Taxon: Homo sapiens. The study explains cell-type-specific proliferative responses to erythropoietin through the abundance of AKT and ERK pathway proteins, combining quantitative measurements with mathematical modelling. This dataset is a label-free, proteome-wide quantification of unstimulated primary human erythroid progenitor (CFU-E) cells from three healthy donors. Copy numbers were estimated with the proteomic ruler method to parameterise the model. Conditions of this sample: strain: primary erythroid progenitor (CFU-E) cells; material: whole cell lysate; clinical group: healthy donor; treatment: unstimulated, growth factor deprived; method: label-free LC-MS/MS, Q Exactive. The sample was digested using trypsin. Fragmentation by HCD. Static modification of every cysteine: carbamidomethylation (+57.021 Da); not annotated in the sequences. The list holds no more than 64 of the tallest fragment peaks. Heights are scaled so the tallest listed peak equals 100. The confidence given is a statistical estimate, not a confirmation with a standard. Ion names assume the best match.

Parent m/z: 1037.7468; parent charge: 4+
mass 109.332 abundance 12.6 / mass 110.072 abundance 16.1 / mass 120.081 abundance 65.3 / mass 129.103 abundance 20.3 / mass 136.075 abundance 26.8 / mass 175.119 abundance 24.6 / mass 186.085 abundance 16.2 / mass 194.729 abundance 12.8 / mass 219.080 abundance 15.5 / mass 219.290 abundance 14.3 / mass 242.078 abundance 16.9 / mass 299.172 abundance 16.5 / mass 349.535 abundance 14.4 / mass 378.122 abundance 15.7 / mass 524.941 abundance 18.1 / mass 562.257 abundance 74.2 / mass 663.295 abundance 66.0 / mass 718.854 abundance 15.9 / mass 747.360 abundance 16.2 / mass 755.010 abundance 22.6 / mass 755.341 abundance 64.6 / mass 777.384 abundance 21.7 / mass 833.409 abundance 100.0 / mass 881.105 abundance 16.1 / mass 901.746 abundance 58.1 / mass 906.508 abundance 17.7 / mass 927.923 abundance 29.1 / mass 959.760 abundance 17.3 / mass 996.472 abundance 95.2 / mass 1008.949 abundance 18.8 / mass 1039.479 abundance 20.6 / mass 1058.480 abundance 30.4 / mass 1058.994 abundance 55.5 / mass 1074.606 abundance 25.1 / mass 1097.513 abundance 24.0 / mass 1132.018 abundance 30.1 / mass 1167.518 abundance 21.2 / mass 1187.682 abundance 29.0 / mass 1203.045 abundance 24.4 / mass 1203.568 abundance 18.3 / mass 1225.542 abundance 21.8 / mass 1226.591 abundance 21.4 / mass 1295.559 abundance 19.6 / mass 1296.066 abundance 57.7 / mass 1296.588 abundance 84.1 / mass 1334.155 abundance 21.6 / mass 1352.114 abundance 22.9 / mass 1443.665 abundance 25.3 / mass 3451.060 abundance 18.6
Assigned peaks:
m/z 175.119: y1
m/z 562.257: y5
m/z 663.295: y6
m/z 833.409: y8
m/z 996.472: y9
m/z 1097.513: y10
m/z 1443.665: y13
m/z 1295.559: b11
m/z 755.341: b19+++
m/z 1203.568: b21++
m/z 1296.588: b23++
m/z 1008.949: b17-NH3++
m/z 1058.480: b18-NH3++
m/z 110.072: imm H
m/z 120.081: imm F
m/z 136.075: imm Y
Peptide matches:
1. CPHPLTFDVNNPLHLDYVMAAAN[Deamidated]LFAQTYGLTGSQDR: 0.85
Modifications: deamidation on N23 | Molecular formula: C184H275N49O57S2 | Explained intensity: 50% | Cleavages seen: 11 of 36 | Source protein: Ubiquitin-like modifier-activating enzyme 1 (UBA1, P22314) | Residues: 748-784 | Species: Homo sapiens | Precursor neutral mass: 4146.958 Da | Residues whose order the peaks leave open: C1-N11, P12-M19, A22-N23, F25-Q27, G30-L31, G33-D36